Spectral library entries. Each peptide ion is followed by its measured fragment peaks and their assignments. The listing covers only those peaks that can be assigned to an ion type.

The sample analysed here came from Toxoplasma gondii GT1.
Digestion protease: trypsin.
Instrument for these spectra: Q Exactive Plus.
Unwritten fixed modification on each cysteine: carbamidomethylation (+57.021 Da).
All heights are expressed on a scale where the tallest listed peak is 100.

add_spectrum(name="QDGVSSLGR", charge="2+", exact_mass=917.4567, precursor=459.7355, mz=[72.081, 84.045, 86.097, 101.071, 112.087, 129.102, 143.118, 157.097, 158.092, 171.113, 175.119, 183.112, 201.123, 215.114, 216.098, 226.081, 227.066, 232.140, 244.093, 258.145, 283.102, 284.087, 301.113, 345.224, 382.170, 383.155, 432.255, 450.728, 519.287, 618.352, 675.376, 790.404], y=[63, 17, 24, 17, 4, 41, 12, 4, 5, 5, 19, 5, 7, 4, 4, 13, 11, 13, 11, 5, 4, 4, 4, 11, 4, 4, 24, 78, 100, 4, 29, 7], assignment=["imm(V)", "imm(Q-NH3)", "imm(L/I)", "a1", "imm(R-NH3)", "internal GV-CO", "internal LG-CO", "internal GV", "y1-NH3", "internal LG", "y1", "internal SL-H2O", "internal SL", "y2-NH3", "a2", "b2-H2O", "b2-NH3", "y2", "b2", "internal SLG", "b3-H2O", "b3-NH3", "b3", "y3", "b4-H2O", "b4-NH3", "y4", "p-H2O^2", "y5", "y6", "y7", "y8"])
Reliability: 0.99

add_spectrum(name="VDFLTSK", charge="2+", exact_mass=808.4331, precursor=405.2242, mz=[72.081, 84.081, 86.097, 88.040, 120.081, 129.102, 130.086, 147.112, 187.107, 215.102, 215.139, 216.135, 233.164, 234.144, 235.107, 261.159, 263.102, 317.182, 335.192, 376.185, 448.275, 477.237, 577.336, 595.342, 692.357, 710.369], y=[100, 7, 28, 1, 28, 9, 3, 8, 14, 13, 2, 2, 5, 10, 3, 4, 6, 2, 18, 2, 6, 2, 2, 15, 2, 15], assignment=["imm(V)", "imm(K-NH3)", "imm(L/I)", "imm(D)", "imm(F)", "y1-H2O", "y1-NH3", "y1", "a2", "b2", "internal LT", "y2-H2O", "internal FL-CO", "y2", "internal DF-CO", "internal FL", "internal DF", "y3-H2O", "y3", "internal DFL", "y4", "internal DFLT", "y5-H2O", "y5", "y6-H2O", "y6"])
Reliability: 0.99